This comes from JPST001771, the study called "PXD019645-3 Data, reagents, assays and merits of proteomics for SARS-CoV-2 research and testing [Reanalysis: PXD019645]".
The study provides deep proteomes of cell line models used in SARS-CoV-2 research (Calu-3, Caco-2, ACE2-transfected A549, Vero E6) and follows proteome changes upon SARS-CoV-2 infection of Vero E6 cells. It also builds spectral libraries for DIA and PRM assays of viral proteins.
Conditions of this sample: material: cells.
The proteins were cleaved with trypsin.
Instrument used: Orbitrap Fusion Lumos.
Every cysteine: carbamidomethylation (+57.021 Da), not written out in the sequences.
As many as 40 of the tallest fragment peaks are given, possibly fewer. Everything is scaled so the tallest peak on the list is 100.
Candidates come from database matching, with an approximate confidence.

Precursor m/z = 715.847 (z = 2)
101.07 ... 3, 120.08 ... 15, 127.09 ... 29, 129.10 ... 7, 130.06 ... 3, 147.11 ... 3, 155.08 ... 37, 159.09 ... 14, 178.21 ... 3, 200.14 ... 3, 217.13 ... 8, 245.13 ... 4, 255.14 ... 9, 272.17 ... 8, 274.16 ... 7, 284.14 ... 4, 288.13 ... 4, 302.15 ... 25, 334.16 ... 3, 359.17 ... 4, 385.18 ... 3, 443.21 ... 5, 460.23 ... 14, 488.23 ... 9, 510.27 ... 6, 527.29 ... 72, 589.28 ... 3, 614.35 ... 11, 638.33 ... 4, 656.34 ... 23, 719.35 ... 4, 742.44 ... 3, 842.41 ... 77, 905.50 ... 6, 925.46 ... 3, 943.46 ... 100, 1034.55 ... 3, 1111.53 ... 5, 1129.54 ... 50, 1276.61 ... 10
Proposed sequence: GPFWTWEPSAPR
Confidence in the match: 99%
Chemical formula: C69H91N17O17; Monoisotopic mass: 1429.6779 Da; Intensity explained: 90%; Backbone bonds with an ion: 7 of 11; Precursor neutral mass: 1429.679 Da; Order not shown by the fragments: G1-P2, P8-A10, P11-R12
Peak labels:
m/z 272.17: y(2)
m/z 527.29: y(5)
m/z 656.34: y(6)
m/z 842.41: y(7)
m/z 943.46: y(8)
m/z 1129.54: y(9)
m/z 1276.61: y(10)
m/z 155.08: b(2)
m/z 302.15: b(3)
m/z 488.23: b(4)
m/z 589.28: b(5)
m/z 255.14: y(2)-NH3
m/z 510.27: y(5)-NH3
m/z 638.33: y(6)-H2O
m/z 925.46: y(8)-H2O
m/z 1111.53: y(9)-H2O
m/z 284.14: b(3)-H2O
m/z 127.09: a(2)
m/z 274.16: a(3)
m/z 460.23: a(4)
m/z 217.13: internal-PF-CO
m/z 245.13: internal-PF
m/z 288.13: internal-WT
m/z 334.16: internal-FW
m/z 120.08: imm(F)
m/z 159.09: imm(W)